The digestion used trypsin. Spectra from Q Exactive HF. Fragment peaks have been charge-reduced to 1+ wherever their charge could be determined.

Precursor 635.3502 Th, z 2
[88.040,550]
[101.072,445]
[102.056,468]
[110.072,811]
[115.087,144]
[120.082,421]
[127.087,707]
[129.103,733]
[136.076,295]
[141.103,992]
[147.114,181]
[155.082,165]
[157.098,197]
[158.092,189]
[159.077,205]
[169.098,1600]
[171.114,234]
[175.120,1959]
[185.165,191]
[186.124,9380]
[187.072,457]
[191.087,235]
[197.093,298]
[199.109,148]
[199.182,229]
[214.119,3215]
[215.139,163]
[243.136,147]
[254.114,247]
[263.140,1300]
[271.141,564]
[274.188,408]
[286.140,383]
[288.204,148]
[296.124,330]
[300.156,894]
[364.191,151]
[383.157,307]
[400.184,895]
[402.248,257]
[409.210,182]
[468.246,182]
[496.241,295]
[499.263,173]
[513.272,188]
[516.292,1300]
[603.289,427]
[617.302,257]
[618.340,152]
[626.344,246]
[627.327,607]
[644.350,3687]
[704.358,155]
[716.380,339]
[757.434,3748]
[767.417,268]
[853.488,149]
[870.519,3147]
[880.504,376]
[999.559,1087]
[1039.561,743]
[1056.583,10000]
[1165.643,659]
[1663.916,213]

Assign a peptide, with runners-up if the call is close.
{"NVGELIQNQVR": "99%"}

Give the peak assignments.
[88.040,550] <unassigned>
[101.072,445] <imm(Q)>
[102.056,468] <imm(E)>
[110.072,811] <unassigned>
[115.087,144] <unassigned>
[120.082,421] <unassigned>
[127.087,707] <unassigned>
[129.103,733] <int(VG-CO)>
[136.076,295] <unassigned>
[141.103,992] <unassigned>
[147.114,181] <unassigned>
[155.082,165] <unassigned>
[157.098,197] <int(VG)>
[158.092,189] <y1-NH3>
[159.077,205] <int(GE-CO)>
[169.098,1600] <unassigned>
[171.114,234] <unassigned>
[175.120,1959] <y1>
[185.165,191] <unassigned>
[186.124,9380] <a2>
[187.072,457] <int(GE)>
[191.087,235] <unassigned>
[197.093,298] <b2-NH3>
[199.109,148] <unassigned>
[199.182,229] <unassigned>
[214.119,3215] <b2>
[215.139,163] <int(EL-CO)>
[243.136,147] <int(EL)>
[254.114,247] <b3-NH3>
[263.140,1300] <unassigned>
[271.141,564] <b3>
[274.188,408] <y2>
[286.140,383] <int(VGE)>
[288.204,148] <unassigned>
[296.124,330] <unassigned>
[300.156,894] <int(GEL)>
[364.191,151] <unassigned>
[383.157,307] <b4-NH3>
[400.184,895] <b4>
[402.248,257] <y3>
[409.210,182] <unassigned>
[468.246,182] <unassigned>
[496.241,295] <b5-NH3>
[499.263,173] <y4-NH3>
[513.272,188] <b5>
[516.292,1300] <y4>
[603.289,427] <unassigned>
[617.302,257] <unassigned>
[618.340,152] <unassigned>
[626.344,246] <unassigned>
[627.327,607] <y5-NH3>
[644.350,3687] <y5>
[704.358,155] <unassigned>
[716.380,339] <unassigned>
[757.434,3748] <y6>
[767.417,268] <unassigned>
[853.488,149] <y7-NH3>
[870.519,3147] <y7>
[880.504,376] <unassigned>
[999.559,1087] <y8>
[1039.561,743] <y9-NH3>
[1056.583,10000] <y9>
[1165.643,659] <unassigned>
[1663.916,213] <unassigned>